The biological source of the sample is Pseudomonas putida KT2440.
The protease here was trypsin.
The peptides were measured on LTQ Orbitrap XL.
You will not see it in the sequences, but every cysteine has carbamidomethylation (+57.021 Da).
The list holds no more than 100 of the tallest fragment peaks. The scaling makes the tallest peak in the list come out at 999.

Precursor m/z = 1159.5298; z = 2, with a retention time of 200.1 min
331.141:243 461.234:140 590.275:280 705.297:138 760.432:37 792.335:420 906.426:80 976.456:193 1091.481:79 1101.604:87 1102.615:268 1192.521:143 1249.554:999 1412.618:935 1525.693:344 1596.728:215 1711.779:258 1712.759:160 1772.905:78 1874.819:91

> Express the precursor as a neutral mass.
Evaluating 2 × (m/z − 1.00728) gives 2317.045 Da.

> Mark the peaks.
{"461.23": "y5", "590.28": "y6 +E", "705.30": "y7 +D", "792.34": "y8 +S", "976.46": "y10 +AI", "1091.48": "y11 +D", "1192.52": "y12 +T", "1249.55": "y13 +G", "1412.62": "y14 +Y", "1525.69": "y15 +L", "1596.73": "y16 +A", "1711.78": "y17 +D", "1874.82": "y18 +Y", "331.14": "b3 +WGS", "906.43": "b8"}

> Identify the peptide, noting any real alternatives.
WGSLYDALYGTDAISDEGGAEK, fairly high

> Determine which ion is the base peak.
The ion y13 gives the peak at m/z 1249.554; it corresponds to the last 13 residues (GTDAISDEGGAEK), charge 1+.